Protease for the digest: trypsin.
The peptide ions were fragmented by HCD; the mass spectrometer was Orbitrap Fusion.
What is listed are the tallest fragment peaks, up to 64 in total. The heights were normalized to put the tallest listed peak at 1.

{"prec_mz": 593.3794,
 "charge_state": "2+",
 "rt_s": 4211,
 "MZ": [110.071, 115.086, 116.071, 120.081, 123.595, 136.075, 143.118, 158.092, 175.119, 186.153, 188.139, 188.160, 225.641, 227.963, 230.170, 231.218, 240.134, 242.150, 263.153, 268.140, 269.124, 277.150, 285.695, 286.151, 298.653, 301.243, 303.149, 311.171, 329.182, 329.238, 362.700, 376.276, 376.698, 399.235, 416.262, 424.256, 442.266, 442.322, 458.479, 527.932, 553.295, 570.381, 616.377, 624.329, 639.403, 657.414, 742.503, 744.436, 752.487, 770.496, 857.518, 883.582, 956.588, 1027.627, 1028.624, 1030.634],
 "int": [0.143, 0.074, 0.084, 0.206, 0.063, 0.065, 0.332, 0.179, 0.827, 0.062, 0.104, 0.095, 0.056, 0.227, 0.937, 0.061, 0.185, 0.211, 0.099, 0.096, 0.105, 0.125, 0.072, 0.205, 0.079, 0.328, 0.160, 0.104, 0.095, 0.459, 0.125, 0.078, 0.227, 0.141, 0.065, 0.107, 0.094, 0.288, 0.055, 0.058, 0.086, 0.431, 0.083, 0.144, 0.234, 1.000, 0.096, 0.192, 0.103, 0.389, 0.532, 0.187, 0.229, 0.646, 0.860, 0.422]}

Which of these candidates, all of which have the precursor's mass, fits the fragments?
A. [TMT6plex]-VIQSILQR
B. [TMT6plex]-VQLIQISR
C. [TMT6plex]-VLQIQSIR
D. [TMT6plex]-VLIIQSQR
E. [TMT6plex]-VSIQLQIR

Answer A: [TMT6plex]-VIQSILQR. Matched b and y fragment ions: 11 for A, 5 for B, 7 for C, 6 for D and 6 for E.

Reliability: very strong
Annotation: 158.092 y1-NH3, 175.119 y1, 230.170 tag ion, 242.150 internal-IQ, 286.151 y2-NH3, 301.243 a1, 311.171 internal-IQS-H2O, 329.182 internal-IQS, 329.238 b1, 399.235 y3-NH3, 416.262 y3, 442.266 internal-IQSI, 442.322 b2, 570.381 b3, 616.377 y5, 639.403 b4-H2O, 657.414 b4, 742.503 a5, 744.436 y6, 752.487 b5-H2O, 770.496 b5, 857.518 y7, 883.582 b6